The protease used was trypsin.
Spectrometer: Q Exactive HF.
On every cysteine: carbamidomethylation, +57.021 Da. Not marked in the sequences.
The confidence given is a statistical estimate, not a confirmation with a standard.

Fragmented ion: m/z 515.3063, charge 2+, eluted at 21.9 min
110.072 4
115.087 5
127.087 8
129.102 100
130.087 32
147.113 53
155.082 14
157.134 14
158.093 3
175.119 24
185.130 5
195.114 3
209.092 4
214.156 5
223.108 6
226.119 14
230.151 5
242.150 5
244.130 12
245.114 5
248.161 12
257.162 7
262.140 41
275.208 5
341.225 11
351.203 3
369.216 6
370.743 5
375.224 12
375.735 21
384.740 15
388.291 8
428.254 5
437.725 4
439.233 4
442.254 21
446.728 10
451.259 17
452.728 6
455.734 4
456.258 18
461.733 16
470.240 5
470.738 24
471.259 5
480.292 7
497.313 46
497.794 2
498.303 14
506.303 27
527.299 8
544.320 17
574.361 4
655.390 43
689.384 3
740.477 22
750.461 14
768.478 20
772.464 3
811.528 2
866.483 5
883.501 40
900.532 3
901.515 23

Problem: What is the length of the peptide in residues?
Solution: 9 residues in total.

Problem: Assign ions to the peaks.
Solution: 147.11 y1 | 262.14 y2 | 375.22 y3 | 574.36 y5 | 689.38 y6 | 185.13 b2 | 456.26 b4 | 527.30 b5 | 655.39 b6 | 768.48 b7 | 384.74 b7^2 | 883.50 b8 | 442.25 b8^2 | 129.10 y1-H2O | 130.09 y1-NH3 | 244.13 y2-H2O | 245.11 y2-NH3 | 439.23 b4-NH3 | 750.46 b7-H2O | 375.74 b7-H2O^2 | 157.13 a2 | 740.48 a7 | 506.30 p-H2O^2 | 428.25 DAKL internal

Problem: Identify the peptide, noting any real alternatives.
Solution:
1. ALRDAKLDK (prob. 99%)

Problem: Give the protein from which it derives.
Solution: Heat shock-related 70 kDa protein 2 (HSPA2, P54652), residues 323 to 331; number of other genes with the same peptide: 4.